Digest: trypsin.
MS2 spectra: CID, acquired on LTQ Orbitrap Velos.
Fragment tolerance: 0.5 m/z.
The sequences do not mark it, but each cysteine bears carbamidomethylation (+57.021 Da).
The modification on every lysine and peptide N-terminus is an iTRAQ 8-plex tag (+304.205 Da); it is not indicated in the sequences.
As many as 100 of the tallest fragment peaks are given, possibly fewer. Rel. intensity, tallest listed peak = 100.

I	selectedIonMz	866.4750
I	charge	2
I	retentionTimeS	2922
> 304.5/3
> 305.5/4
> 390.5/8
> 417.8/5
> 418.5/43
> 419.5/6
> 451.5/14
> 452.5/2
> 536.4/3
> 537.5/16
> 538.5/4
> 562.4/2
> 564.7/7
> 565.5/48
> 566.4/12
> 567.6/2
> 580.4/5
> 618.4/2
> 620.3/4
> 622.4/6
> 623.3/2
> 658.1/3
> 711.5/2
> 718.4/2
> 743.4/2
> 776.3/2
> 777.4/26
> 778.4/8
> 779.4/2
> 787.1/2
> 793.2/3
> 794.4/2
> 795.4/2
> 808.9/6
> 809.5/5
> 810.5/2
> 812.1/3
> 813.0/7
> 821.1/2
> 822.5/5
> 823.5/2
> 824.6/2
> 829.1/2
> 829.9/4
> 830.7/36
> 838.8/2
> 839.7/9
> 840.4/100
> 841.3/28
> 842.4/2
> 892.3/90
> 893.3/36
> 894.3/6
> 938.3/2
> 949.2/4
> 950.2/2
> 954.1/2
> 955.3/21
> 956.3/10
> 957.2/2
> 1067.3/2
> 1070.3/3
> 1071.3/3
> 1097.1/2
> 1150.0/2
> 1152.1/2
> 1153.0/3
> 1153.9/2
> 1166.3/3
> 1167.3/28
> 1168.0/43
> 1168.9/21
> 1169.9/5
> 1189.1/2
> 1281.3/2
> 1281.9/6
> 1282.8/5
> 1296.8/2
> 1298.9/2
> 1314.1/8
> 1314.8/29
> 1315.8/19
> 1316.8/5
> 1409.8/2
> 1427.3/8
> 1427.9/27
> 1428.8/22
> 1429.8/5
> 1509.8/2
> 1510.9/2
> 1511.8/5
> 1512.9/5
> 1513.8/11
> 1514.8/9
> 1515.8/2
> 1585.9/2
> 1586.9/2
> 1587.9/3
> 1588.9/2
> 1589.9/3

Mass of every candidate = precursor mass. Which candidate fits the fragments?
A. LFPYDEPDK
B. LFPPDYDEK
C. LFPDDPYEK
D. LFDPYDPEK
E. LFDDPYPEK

The peptide is LFPDDPYEK (C). Count of matched b and y ions: 10 for A, 10 for B, 15 for C, 11 for D and 12 for E.

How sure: very strong, 99%
Labelled peaks: y1 451.5; y2 580.4; y3 743.4; y4 840.4; y5 955.3; y7 1168.0; y8 1314.8; b1 418.5; b2 565.5; b4 777.4; b5 892.3; y2-H2O 562.4; y4-H2O 822.5; a2 537.5; b1 isotope 419.5; y1 isotope 452.5; b2 isotope 566.4; b4 isotope 778.4; y4 isotope 841.3; b5 isotope 893.3; y5 isotope 956.3; y7 isotope 1168.9; y8 isotope 1315.8